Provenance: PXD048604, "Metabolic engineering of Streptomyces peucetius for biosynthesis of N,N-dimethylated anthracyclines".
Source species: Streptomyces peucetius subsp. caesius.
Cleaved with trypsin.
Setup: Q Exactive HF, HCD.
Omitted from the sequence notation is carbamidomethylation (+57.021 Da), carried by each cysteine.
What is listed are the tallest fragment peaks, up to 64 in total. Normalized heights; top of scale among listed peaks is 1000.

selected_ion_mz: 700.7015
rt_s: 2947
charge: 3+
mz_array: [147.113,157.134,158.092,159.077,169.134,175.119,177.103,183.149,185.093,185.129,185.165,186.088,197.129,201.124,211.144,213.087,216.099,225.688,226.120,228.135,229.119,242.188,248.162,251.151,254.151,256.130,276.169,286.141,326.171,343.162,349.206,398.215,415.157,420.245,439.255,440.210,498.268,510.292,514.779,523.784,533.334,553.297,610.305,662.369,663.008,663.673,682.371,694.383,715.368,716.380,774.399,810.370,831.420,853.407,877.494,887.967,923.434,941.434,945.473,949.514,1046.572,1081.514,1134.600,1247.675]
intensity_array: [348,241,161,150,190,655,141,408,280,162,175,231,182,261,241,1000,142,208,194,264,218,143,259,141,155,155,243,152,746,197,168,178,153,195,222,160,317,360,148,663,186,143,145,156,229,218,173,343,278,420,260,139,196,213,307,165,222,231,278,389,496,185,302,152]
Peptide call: HLLDMTETLPPGTPVPPER, probability 99%
Modifications: none
Theoretical neutral mass: 2099.0721 Da
Error: +5.0 ppm
Order taken from the database: H1-L2, L3-M5, T6-T8, P11-G12, P14-V15, P16-E18
Peak assignments: 158.092 is y1-NH3, 175.119 is y1, 251.151 is b2, 256.130 is internal-PGT, 398.215 is y7 2+, 498.268 is y4, 514.779 is y10-H2O 2+, 523.784 is y10 2+, 610.305 is b5, 694.383 is y6, 923.434 is b8-H2O, 941.434 is b8, 949.514 is y9, 1046.572 is y10